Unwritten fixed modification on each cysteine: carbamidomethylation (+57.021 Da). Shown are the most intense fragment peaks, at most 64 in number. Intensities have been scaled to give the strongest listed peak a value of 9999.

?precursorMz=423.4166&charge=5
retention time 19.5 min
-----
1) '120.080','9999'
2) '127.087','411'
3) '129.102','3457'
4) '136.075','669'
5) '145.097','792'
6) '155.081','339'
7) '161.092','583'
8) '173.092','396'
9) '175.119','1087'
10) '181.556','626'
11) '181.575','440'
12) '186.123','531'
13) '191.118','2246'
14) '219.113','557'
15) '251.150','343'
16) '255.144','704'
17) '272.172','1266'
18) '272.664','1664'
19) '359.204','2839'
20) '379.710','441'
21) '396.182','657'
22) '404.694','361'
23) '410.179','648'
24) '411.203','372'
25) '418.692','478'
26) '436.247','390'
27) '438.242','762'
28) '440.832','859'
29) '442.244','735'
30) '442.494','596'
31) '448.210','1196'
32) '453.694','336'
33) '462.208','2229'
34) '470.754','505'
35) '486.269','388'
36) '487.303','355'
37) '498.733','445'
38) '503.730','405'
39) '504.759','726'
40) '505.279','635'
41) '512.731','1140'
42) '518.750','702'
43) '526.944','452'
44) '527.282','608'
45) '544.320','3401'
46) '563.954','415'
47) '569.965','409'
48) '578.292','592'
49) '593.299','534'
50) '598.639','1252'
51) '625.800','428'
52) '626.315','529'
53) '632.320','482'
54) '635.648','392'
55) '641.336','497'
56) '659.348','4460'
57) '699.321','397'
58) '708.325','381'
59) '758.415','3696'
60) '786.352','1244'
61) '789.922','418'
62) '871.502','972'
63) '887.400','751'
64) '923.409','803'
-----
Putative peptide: FATSQNNRGEHLVDGKSPR
Est. probability: 0.99
Bond coverage: 11 of 18; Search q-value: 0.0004; Precursor neutral mass: 2112.047 Da; Specificity: one end was not made by the enzyme; Order not fixed by the main ion series: F1-A2, S4-Q5, N6-H11
Fragment matches: 175.119 (y1), 272.172 (y2), 359.204 (y3), 487.303 (y4), 544.320 (y5), 272.664 (y5++), 659.348 (y6), 758.415 (y7), 379.710 (y7++), 871.502 (y8), 526.944 (y14+++), 598.639 (y16+++), 632.320 (y17+++), 219.113 (b2), 255.144 (y2-NH3), 641.336 (y6-H2O), 191.118 (a2), 145.097 (internal-AT-CO), 155.081 (internal-AT-H2O), 173.092 (internal-AT), 186.123 (internal-GK), 251.150 (internal-HL), 120.080 (F immonium), 527.282 (y14+++ isotope)

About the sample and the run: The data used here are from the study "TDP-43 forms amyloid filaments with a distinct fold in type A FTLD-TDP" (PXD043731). The sample originates from Homo sapiens. Digestion: chymotrypsin. The fragmentation method was HCD, and the measurements were made on Orbitrap Eclipse.